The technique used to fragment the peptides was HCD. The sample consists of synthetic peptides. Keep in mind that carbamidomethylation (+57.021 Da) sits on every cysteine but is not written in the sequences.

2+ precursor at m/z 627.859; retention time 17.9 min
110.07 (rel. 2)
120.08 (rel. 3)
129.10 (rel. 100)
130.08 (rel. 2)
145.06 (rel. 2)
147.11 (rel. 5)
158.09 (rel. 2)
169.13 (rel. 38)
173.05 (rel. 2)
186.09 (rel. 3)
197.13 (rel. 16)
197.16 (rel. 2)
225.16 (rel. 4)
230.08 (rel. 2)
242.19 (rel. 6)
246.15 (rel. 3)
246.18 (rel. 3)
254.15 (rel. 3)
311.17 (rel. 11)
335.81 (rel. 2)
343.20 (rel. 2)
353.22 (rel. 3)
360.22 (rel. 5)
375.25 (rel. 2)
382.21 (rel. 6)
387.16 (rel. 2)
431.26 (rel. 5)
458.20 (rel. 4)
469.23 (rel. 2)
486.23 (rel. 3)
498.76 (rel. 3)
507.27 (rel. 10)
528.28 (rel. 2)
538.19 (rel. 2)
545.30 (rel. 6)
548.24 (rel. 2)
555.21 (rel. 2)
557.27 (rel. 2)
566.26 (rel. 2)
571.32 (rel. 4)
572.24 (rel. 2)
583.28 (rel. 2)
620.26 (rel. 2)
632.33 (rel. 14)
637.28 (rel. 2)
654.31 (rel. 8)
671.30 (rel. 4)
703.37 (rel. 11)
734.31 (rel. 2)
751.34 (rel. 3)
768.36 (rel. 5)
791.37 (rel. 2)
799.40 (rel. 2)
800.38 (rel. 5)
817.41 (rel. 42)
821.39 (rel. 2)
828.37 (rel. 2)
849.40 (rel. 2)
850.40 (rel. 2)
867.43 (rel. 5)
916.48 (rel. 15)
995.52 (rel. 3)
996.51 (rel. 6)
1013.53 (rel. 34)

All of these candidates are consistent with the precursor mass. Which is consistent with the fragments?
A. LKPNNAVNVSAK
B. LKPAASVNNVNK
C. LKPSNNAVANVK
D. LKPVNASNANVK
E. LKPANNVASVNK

The answer is D, LKPVNASNANVK. Ion matches (b and y): 6 for A, 7 for B, 9 for C, 13 for D and 7 for E.

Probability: 99%
Marked peaks: 129.10 is y1-H2O; 817.41 is y8; 169.13 is internal PV-CO; 1013.53 is y10; 197.13 is internal PV; 916.48 is y9; 632.33 is y6; 703.37 is y7; 311.17 is internal PVN; 507.27 is y10++; 996.51 is y10-NH3; 242.19 is b2; 545.30 is y5; 382.21 is internal PVNA; 147.11 is y1; 800.38 is y8-NH3; 360.22 is y3; 431.26 is y4; 571.32 is y11++; 225.16 is b2-NH3; 246.18 is y2; 186.09 is internal NA; 995.52 is y10-H2O; 498.76 is y10-NH3++; 799.40 is y8-H2O; 130.08 is y1-NH3; 583.28 is internal PVNASN; 528.28 is y5-NH3; 158.09 is internal NA-CO; 343.20 is y3-NH3; 387.16 is internal NASN